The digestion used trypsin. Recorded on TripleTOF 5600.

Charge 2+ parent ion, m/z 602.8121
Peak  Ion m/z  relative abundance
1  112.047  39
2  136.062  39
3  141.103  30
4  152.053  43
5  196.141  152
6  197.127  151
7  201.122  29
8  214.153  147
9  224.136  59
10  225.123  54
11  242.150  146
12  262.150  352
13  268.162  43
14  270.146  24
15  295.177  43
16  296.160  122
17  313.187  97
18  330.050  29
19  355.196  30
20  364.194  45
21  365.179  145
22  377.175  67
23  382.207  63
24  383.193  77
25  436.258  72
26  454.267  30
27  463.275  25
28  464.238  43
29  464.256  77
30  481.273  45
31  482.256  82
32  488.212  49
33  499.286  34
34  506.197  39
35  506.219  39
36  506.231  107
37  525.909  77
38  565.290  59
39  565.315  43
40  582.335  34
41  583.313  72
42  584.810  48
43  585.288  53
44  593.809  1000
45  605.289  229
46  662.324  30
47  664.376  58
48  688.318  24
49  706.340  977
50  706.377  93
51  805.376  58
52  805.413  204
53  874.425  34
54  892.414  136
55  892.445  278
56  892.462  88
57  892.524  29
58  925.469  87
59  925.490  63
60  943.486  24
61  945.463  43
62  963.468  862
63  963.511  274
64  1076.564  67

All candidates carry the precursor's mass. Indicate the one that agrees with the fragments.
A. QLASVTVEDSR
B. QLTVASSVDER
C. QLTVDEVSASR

A, i.e. QLASVTVEDSR. Tally of matched b and y ions: 13 for A, 4 for B and 5 for C.

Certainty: 99%
Labelled peaks:
262.15	y2
377.18	y3
506.22	y4
605.29	y5
706.34	y6
805.41	y7
892.45	y8
963.47	y9
1076.56	y10
242.15	b2
313.19	b3
499.29	b5
943.49	b9
488.21	y4-H2O
688.32	y6-H2O
874.43	y8-H2O
945.46	y9-H2O
224.14	b2-H2O
225.12	b2-NH3
295.18	b3-H2O
296.16	b3-NH3
382.21	b4-H2O
383.19	b4-NH3
481.27	b5-H2O
482.26	b5-NH3
582.34	b6-H2O
583.31	b6-NH3
925.47	b9-H2O
214.15	a2
593.81	precursor-H2O(2+)
201.12	int VT